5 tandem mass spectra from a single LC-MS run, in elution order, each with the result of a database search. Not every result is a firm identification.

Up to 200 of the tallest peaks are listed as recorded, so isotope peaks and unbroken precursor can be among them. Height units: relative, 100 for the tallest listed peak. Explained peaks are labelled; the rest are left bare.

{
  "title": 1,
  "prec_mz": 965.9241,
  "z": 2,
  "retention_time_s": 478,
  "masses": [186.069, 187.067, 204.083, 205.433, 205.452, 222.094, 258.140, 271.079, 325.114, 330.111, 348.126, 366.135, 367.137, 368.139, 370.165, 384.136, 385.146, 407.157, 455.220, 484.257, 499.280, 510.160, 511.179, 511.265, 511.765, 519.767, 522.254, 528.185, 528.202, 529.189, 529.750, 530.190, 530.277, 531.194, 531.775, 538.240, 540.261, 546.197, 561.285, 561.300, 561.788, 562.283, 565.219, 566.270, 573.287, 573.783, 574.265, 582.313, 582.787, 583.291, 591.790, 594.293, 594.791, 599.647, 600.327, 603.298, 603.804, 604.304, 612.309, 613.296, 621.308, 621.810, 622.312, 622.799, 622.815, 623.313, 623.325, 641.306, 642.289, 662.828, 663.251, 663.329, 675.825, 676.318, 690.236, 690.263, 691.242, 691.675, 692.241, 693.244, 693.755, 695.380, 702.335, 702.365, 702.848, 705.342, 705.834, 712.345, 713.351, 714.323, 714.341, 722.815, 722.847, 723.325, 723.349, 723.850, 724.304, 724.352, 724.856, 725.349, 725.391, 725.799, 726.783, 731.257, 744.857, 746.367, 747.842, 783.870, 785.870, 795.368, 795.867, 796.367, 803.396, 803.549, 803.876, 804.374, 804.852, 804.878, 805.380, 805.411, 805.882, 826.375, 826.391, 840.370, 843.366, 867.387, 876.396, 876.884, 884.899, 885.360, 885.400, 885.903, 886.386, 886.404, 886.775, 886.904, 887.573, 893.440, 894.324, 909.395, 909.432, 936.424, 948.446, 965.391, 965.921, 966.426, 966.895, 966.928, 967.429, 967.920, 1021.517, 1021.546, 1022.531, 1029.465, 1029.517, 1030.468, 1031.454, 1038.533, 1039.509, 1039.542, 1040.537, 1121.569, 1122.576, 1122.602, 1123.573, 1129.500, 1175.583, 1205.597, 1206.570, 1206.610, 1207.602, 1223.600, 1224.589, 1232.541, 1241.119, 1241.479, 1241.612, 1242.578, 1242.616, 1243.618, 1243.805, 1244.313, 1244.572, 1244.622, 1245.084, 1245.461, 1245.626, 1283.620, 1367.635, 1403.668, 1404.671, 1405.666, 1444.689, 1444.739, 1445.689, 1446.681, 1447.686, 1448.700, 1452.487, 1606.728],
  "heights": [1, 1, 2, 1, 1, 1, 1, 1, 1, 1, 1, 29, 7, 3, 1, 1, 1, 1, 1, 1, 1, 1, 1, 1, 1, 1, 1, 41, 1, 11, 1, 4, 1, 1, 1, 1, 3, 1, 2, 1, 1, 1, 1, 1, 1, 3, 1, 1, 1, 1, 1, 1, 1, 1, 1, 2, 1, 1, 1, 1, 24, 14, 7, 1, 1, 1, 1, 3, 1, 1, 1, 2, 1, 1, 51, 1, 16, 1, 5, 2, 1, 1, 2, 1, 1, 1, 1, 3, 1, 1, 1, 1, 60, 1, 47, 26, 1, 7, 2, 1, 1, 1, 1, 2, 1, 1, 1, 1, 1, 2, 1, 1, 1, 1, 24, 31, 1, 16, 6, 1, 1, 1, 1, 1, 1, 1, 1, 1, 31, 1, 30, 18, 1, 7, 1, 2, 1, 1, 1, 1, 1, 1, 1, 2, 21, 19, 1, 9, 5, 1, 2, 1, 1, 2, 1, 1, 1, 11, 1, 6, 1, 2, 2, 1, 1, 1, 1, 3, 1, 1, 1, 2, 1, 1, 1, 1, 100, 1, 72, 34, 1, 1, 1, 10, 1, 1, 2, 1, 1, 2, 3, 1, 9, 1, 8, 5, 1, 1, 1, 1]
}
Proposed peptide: unidentified

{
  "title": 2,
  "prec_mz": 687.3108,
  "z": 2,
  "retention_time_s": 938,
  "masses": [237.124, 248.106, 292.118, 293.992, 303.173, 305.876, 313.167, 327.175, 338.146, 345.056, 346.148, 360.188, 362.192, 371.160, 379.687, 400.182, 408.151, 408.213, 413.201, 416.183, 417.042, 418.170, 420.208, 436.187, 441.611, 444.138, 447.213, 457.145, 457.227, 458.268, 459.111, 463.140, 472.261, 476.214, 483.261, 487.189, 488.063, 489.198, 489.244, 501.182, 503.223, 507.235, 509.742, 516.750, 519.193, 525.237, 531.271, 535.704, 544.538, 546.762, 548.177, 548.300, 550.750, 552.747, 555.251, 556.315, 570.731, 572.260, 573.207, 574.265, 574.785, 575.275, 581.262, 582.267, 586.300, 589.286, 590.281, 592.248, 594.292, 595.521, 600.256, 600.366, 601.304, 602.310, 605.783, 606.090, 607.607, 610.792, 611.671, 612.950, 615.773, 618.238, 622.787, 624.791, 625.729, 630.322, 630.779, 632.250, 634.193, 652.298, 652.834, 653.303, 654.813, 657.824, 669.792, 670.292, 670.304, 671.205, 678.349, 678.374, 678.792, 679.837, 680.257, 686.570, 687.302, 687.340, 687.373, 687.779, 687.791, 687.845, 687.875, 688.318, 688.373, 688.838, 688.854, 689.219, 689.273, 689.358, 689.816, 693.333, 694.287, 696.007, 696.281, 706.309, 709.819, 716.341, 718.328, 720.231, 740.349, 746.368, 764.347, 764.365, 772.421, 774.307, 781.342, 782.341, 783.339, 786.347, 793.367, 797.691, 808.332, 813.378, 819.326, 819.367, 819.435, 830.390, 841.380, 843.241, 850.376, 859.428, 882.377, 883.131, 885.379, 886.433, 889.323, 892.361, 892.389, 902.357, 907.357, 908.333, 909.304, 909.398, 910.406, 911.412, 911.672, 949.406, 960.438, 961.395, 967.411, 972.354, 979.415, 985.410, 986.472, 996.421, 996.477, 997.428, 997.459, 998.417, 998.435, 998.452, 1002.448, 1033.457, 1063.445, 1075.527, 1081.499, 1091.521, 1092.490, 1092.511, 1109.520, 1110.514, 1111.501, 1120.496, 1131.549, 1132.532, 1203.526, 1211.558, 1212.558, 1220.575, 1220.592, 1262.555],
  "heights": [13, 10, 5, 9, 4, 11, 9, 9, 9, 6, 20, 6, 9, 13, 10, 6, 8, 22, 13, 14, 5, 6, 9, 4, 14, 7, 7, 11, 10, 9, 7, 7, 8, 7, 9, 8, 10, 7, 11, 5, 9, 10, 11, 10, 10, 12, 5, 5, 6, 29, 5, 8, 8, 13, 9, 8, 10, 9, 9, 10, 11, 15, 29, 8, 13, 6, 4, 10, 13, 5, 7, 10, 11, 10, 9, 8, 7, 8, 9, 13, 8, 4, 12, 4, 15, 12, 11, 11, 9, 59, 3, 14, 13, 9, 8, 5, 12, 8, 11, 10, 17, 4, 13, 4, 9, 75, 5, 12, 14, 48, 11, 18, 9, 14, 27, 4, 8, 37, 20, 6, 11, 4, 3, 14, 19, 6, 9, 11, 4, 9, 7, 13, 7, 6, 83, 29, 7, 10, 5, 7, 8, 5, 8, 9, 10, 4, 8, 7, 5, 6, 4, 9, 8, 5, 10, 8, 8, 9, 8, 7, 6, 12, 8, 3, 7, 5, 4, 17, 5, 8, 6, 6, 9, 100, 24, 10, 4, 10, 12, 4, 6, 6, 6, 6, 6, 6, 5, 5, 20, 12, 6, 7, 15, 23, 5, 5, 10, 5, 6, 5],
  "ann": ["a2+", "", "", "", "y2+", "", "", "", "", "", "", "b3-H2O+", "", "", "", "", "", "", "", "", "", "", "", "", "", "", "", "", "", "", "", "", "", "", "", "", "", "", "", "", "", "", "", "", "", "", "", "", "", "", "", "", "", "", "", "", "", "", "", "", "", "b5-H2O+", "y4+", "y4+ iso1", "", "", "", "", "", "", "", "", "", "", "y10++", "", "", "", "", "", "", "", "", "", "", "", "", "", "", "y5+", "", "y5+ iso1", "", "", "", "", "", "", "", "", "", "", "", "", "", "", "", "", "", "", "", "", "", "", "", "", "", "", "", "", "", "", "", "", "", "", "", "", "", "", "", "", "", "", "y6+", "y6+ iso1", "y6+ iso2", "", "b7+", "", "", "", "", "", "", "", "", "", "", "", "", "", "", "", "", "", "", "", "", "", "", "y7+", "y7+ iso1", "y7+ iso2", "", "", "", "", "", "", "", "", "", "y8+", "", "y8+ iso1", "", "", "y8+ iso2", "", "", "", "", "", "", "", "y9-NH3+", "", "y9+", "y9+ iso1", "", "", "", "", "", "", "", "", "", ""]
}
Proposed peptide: YTISQEAYDQR
Confidence in the match: almost certain
Calculated mass: 1372.6259 Da

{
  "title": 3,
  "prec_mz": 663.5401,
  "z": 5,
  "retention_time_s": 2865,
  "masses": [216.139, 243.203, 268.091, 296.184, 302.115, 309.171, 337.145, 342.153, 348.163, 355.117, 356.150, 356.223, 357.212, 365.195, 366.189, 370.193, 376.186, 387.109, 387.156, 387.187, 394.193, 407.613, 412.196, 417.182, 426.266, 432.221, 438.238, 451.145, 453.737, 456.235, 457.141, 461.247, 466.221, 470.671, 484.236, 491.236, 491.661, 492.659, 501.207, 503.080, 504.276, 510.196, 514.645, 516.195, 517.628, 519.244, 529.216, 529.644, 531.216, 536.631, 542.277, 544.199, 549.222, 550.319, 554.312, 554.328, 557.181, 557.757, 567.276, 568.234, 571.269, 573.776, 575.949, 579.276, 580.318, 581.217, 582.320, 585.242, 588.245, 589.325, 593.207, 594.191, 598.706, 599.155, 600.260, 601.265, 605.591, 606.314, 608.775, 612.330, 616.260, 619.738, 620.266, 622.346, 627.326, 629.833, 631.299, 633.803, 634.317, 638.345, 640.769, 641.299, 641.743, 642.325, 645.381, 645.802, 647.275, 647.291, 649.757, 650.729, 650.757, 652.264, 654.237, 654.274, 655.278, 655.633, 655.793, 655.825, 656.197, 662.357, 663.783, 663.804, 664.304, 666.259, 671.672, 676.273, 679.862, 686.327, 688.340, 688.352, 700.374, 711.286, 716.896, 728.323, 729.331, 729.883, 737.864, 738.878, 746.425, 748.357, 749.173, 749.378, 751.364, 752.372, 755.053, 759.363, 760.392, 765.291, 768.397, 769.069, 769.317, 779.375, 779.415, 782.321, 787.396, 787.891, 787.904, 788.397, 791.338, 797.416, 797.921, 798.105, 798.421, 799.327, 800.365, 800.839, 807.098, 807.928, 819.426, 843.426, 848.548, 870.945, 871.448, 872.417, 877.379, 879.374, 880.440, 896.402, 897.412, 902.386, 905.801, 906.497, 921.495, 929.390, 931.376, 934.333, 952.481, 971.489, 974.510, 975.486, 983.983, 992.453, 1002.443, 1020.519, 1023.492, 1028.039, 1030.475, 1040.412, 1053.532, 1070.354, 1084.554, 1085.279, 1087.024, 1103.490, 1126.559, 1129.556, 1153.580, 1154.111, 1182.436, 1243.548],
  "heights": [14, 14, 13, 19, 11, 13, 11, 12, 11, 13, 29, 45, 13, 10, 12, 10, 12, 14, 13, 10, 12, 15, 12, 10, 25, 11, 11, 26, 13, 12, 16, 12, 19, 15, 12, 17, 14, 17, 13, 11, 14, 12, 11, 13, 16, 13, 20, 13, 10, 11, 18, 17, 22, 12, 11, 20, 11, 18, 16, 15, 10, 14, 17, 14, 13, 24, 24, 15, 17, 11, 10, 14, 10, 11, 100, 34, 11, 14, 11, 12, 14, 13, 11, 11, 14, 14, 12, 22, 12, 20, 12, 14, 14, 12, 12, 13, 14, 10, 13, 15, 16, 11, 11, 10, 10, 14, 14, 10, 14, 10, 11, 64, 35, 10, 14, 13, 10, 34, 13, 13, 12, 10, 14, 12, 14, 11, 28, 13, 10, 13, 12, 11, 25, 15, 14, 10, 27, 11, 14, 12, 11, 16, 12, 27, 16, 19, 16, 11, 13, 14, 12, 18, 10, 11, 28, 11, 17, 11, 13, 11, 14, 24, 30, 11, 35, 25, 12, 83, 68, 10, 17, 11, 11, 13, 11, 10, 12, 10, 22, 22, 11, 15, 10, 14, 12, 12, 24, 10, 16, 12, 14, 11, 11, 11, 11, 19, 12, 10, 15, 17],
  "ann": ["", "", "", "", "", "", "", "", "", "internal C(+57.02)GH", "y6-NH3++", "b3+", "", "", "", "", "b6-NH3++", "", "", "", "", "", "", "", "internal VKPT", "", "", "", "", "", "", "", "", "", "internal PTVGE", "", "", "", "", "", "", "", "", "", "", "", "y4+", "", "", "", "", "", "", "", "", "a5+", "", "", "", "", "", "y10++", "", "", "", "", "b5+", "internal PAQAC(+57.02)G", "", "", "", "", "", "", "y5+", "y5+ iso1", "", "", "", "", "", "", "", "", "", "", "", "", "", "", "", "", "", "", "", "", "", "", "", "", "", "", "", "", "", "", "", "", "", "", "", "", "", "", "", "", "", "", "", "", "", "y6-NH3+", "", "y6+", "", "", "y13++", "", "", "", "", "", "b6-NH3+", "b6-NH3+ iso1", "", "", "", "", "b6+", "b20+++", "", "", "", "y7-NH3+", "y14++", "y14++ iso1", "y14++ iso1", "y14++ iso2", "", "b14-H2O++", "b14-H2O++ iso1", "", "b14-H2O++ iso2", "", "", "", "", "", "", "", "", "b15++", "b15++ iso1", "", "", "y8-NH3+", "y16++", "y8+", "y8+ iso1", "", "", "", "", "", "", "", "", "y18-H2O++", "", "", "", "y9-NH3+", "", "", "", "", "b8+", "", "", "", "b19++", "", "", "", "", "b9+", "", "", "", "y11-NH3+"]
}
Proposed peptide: KLNPEWFDVKPTVGEVTLNHLPAQAC(+57.02)GHR
Confidence in the match: highly likely
Calculated mass: 3312.6826 Da

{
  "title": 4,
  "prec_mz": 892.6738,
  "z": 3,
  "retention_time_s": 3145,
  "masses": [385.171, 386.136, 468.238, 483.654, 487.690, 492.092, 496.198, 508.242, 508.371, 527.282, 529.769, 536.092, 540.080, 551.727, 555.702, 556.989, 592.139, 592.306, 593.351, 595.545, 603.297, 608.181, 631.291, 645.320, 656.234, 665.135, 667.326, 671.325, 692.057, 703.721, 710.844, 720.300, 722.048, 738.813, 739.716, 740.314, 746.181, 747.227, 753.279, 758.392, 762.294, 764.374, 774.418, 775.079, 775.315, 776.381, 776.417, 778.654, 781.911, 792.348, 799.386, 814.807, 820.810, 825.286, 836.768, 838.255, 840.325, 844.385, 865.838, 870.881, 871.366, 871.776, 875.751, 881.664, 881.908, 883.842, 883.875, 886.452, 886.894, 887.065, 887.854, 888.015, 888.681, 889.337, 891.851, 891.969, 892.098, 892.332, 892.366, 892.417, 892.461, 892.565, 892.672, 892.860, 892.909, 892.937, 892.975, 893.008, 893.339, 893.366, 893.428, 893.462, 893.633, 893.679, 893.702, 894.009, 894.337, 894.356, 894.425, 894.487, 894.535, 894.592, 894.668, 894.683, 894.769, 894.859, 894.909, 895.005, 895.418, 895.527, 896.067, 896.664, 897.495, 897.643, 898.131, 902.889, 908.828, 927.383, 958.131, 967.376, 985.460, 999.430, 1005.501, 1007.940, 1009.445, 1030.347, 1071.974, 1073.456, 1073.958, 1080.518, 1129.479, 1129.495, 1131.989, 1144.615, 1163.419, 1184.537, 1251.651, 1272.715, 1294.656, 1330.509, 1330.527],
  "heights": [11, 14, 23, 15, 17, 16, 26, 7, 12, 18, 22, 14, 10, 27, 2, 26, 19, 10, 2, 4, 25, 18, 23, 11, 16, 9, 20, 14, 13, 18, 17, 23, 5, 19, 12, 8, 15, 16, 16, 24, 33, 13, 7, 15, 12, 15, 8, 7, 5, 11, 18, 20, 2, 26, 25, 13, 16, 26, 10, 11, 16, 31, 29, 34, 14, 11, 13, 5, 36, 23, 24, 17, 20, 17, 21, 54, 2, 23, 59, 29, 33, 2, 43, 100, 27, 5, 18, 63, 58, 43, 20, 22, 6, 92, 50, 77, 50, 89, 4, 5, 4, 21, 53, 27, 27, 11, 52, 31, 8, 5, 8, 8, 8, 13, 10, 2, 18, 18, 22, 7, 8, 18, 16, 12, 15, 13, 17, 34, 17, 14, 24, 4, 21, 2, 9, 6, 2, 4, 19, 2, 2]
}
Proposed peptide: none found

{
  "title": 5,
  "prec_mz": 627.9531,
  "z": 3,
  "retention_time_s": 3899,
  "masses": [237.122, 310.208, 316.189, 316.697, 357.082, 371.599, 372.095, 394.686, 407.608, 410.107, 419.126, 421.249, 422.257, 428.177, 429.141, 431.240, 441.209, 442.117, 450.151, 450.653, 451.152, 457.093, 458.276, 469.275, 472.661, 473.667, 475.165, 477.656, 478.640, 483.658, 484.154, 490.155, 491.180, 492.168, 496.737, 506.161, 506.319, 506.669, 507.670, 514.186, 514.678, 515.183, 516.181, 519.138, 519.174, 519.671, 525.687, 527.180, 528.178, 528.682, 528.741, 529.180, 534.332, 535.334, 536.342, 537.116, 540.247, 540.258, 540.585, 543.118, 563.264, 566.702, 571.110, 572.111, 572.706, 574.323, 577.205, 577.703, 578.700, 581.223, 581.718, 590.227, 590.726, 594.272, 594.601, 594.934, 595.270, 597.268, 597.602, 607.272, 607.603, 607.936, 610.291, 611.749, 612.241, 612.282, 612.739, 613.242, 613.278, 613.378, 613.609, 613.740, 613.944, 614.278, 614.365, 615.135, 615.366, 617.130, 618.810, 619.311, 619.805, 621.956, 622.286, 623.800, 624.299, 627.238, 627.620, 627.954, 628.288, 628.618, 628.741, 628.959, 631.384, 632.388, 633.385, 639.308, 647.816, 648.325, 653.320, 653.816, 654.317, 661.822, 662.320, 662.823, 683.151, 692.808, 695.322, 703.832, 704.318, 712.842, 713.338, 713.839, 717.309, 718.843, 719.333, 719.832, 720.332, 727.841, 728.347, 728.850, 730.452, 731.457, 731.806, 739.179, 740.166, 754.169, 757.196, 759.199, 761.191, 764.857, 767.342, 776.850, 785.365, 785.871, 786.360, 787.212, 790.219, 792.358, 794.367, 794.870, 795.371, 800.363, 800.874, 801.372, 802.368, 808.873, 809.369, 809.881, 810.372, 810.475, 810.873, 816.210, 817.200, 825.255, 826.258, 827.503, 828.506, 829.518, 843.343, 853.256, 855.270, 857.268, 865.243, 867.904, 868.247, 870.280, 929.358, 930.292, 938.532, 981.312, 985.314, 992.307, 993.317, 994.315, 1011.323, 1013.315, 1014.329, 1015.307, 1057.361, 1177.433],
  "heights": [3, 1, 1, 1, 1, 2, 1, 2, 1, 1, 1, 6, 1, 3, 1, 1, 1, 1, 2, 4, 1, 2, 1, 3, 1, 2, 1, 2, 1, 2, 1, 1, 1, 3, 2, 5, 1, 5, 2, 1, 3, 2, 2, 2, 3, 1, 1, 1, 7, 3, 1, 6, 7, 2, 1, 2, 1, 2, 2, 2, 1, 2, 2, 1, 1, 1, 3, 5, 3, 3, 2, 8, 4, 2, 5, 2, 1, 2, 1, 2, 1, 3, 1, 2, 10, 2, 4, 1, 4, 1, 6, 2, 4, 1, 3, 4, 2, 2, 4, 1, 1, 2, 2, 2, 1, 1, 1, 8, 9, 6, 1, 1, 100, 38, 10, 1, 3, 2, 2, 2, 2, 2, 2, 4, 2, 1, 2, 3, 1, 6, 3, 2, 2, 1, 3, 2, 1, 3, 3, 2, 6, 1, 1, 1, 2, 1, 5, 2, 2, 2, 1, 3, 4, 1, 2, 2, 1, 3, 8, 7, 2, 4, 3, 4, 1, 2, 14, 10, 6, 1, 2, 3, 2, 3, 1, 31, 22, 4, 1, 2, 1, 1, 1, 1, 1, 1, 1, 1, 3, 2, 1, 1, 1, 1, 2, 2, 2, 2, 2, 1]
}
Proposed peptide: no reliable match

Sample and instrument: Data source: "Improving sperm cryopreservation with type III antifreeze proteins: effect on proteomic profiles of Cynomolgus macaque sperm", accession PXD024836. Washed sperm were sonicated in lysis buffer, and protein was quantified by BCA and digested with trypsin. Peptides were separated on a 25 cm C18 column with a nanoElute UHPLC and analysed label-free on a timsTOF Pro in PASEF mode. Sample details: organism: Macaca fascicularis; material: sperm. Proteolysis: trypsin. The instrument was timsTOF Pro.